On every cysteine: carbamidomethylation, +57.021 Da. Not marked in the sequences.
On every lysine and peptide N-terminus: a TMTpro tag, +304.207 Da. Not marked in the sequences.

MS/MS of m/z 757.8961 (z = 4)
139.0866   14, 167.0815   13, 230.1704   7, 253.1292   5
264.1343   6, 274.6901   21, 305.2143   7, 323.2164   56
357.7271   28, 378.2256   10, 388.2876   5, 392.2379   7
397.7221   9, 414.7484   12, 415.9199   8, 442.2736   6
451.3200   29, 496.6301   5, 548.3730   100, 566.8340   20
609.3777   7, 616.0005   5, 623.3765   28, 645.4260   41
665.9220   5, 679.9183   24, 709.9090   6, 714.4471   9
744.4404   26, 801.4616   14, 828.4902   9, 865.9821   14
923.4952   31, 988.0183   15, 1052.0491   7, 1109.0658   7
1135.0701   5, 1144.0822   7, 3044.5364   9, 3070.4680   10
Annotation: y2++ = 274.6901 | tag ion = 305.2143 | y3++ = 323.2164 | y4-H3PO4++ = 357.7271 | b4+++ = 378.2256 | y5-H3PO4++ = 414.7484 | b5+++ = 415.9199 | b1 = 442.2736 | y1 = 451.3200 | b7+++ = 496.6301 | y2 = 548.3730 | b4++ = 566.8340 | b10+++ = 616.0005 | b5++ = 623.3765 | y3 = 645.4260 | b6++ = 679.9183 | y4-H3PO4 = 714.4471 | b7++ = 744.4404 | b8++ = 801.4616 | y5-H3PO4 = 828.4902 | b9++ = 865.9821 | b10++ = 923.4952 | b11++ = 988.0183 | b12++ = 1052.0491 | b13++ = 1109.0658
Potential peptides:
#1 HKEELLENEDEQNS(ph)PPK [firm, 99%]
Elemental formula: C109[13C]21H210N27[15N]6O46P
Theoretical neutral mass: 3027.5372 Da
Cleavages seen: 14 of 16
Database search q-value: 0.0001
Source protein: Sister chromatid cohesion protein PDS5 homolog B (Pds5b, Q4VA53)
Location: 1268-1284
Order not shown by the fragments: K2-E4

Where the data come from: organism=Mus musculus. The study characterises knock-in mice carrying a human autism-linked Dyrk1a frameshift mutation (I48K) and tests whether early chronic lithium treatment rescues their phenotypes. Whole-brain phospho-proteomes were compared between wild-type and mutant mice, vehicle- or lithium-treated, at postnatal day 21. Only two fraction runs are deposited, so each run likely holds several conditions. The sample: material: whole brain; time: postnatal day 21; extract: phosphopeptide immunoaffinity enrichment. The enzyme used for digestion was trypsin. Instrument = Orbitrap Fusion; fragmentation = HCD.